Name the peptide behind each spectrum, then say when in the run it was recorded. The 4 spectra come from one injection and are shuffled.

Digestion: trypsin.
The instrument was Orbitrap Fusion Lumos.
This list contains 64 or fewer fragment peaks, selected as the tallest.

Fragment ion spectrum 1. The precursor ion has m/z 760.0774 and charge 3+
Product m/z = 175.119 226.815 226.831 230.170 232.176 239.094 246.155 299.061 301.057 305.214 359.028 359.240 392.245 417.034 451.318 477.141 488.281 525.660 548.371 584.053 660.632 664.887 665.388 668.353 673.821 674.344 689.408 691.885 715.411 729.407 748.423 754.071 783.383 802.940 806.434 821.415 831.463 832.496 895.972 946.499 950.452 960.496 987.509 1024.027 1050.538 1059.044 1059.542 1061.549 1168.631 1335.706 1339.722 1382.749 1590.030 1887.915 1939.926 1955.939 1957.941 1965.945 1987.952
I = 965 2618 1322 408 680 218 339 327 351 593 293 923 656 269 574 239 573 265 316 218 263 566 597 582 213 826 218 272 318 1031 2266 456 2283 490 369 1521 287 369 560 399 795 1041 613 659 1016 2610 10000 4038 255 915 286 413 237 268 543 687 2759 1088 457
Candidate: [TMTpro]-SFEDIK[TMTpro]EFGEEIAR
How sure: firm, 99%
Identified fragments: 175.119 (y1), 246.155 (y2), 305.214 (intact tag), 359.240 (y3), 392.245 (b1), 488.281 (y4), 664.887 (b6^2+), 665.388 (b6^2+ isotope), 668.353 (b3), 674.344 (y6), 691.885 (y9^2+), 729.407 (b7^2+), 748.423 (y10^2+), 754.071 (parent-18^3+), 783.383 (b4), 802.940 (b8^2+), 821.415 (y7), 831.463 (b9^2+), 895.972 (b10^2+), 950.452 (y8), 960.496 (b11^2+), 1382.749 (y9)
Elution time: 83.3 minutes

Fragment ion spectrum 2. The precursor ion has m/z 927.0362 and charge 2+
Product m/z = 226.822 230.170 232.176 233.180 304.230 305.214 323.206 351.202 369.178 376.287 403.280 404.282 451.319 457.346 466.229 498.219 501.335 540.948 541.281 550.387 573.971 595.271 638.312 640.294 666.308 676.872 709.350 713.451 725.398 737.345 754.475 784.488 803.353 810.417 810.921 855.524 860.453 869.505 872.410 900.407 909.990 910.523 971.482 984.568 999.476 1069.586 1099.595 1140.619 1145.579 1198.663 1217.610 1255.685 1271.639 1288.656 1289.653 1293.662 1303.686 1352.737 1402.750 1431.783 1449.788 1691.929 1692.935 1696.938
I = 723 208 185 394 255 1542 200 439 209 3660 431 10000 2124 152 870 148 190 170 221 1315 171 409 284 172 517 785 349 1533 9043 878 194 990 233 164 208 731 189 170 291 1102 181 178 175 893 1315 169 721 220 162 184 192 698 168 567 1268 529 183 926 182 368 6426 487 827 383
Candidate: [TMTpro]-VPPGVDEAAYVK[TMTpro]
How sure: firm, 99%
Identified fragments: 305.214 (intact tag), 351.202 (internal PPGV), 369.178 (internal PGVD), 376.287 (a1), 404.282 (b1), 451.319 (y1), 466.229 (internal PPGVD), 498.219 (internal PGVDE), 501.335 (b2), 550.387 (y2), 595.271 (internal PPGVDE), 676.872 (y10^2+), 713.451 (y3), 725.398 (y11^2+), 754.475 (b5), 784.488 (y4), 855.524 (y5), 869.505 (b6), 984.568 (y6), 1069.586 (b8), 1099.595 (y7), 1140.619 (b9), 1198.663 (y8), 1255.685 (y9), 1303.686 (b10), 1352.737 (y10), 1402.750 (b11), 1431.783 (y11-18), 1449.788 (y11)
Elution time: 65.4 minutes

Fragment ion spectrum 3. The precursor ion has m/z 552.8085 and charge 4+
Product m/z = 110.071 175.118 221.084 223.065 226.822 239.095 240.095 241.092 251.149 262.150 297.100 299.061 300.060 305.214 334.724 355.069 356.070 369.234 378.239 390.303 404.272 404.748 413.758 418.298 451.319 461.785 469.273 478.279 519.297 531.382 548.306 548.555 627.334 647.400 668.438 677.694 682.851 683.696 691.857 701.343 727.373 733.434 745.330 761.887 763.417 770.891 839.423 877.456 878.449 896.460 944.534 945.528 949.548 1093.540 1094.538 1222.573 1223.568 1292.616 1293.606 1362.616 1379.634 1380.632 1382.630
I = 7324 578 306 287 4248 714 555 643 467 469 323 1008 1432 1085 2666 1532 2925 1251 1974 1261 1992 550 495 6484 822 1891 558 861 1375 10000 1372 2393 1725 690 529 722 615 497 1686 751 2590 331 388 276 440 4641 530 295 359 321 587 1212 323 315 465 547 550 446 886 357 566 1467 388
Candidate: [TMTpro]-ILHSAETDDDLK[TMTpro]SR
How sure: firm, 99%
Identified fragments: 110.071 (immonium H), 175.118 (y1), 251.149 (internal LH), 262.150 (y2), 305.214 (intact tag), 334.724 (b3^2+), 369.234 (b4-18^2+), 378.239 (b4^2+), 390.303 (a1), 404.272 (y4^2+), 413.758 (b5^2+), 418.298 (b1), 461.785 (y5^2+), 469.273 (b6-18^2+), 478.279 (b6^2+), 519.297 (y6^2+), 531.382 (b2), 548.306 (parent-18^4+), 548.555 (parent-17^4+), 627.334 (y8^2+), 668.438 (b3), 682.851 (y9-18^2+), 691.857 (y9^2+), 701.343 (b10^2+), 727.373 (y10^2+), 761.887 (y11-18^2+), 770.891 (y11^2+), 839.423 (y12^2+)
Elution time: 50.9 minutes

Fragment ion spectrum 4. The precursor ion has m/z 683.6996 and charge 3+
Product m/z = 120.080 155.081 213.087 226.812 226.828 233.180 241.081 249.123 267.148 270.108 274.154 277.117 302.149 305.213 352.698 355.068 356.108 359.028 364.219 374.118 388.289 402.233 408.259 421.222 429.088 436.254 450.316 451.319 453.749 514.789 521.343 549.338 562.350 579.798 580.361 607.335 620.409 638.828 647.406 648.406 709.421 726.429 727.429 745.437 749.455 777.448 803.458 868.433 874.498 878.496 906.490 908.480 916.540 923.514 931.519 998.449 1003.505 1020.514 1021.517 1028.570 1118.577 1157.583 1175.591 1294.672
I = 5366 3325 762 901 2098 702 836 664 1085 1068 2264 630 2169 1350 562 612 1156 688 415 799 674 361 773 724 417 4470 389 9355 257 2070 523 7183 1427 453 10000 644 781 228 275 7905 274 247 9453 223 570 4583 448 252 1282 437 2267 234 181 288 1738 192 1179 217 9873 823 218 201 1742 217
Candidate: [TMTpro]-MLVEEDPGFFEK[TMTpro]
How sure: firm, 99%
Identified fragments: 120.080 (immonium F), 155.081 (internal PG), 213.087 (internal DP), 249.123 (internal FE-28), 270.108 (internal DPG), 277.117 (internal FE), 302.149 (internal PGF), 305.213 (intact tag), 356.108 (internal EED-18), 364.219 (y3^2+), 374.118 (internal EED), 408.259 (a1), 436.254 (b1), 451.319 (y1), 514.789 (y6^2+), 521.343 (a2), 549.338 (b2), 562.350 (y2-18), 580.361 (y2), 620.409 (a3), 648.406 (b3), 709.421 (y3-18), 727.429 (y3), 749.455 (a4), 777.448 (b4), 874.498 (y4), 878.496 (a5), 906.490 (b5), 931.519 (y5), 1003.505 (b6-18), 1021.517 (b6), 1028.570 (y6), 1118.577 (b7), 1157.583 (b8-18), 1175.591 (b8)
Elution time: 83.3 minutes